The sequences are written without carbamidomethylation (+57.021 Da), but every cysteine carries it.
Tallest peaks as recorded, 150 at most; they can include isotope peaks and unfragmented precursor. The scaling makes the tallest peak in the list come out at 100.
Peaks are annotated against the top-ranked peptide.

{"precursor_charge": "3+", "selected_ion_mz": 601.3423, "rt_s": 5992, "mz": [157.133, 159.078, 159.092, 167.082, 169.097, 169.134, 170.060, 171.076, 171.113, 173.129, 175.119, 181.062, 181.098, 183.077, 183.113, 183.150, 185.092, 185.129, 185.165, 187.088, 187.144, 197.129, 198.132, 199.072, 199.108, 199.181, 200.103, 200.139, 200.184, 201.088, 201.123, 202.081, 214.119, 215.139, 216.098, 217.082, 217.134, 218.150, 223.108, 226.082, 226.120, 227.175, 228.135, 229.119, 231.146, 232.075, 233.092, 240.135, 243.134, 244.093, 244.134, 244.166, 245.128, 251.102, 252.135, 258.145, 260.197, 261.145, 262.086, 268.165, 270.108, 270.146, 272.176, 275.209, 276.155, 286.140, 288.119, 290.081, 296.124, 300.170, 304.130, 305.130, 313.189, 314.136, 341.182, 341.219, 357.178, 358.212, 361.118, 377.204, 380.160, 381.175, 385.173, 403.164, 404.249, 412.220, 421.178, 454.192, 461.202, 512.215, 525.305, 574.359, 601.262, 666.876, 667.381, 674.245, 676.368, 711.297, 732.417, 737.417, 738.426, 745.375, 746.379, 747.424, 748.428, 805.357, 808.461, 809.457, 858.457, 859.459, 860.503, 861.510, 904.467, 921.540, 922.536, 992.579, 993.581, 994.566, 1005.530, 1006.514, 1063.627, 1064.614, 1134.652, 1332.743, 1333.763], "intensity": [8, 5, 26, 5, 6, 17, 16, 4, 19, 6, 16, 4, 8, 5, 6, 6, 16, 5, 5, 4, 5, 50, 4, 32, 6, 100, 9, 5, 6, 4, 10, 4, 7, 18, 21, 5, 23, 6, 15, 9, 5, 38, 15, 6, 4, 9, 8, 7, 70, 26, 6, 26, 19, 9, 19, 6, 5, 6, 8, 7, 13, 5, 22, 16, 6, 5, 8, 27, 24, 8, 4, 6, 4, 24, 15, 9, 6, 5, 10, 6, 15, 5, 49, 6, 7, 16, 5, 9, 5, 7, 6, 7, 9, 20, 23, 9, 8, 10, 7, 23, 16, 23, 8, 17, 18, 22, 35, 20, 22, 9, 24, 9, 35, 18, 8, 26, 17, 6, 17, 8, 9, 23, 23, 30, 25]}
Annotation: 199.181 is a2, 227.175 is b2, 808.461 is y7, 1332.743 is y13, 992.579 is y9, 667.381 is y13++ M+1, 737.417 is y6, 1134.652 is y11, 666.876 is y13++, 252.135 is internal PTA-H2O, 921.540 is y8, 993.581 is y9 M+1, 738.426 is y6 M+1, 412.220 is internal PTAAA, 275.209 is y2, 341.182 is internal PTAA, 1063.627 is y10, 341.219 is b3, 922.536 is y8 M+1, 214.119 is internal AAA, 404.249 is y3, 574.359 is y5, 994.566 is b10, 357.178 is internal INE, 525.305 is internal PTAAAI, 200.184 is a2 M+1, 270.146 is internal PTA
Putative peptide: IINEPTAAAIAYGLEKK
Conf.: near certain
Mods: none
Precursor error: +3.6 ppm
Bond coverage: 12 of 16
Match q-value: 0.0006
Observed mass: 1801.005 Da
Residues the ladder does not order: P5-T6, G13-L14

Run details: Peptides were generated by digestion with trypsin. The measurements were made on Q Exactive.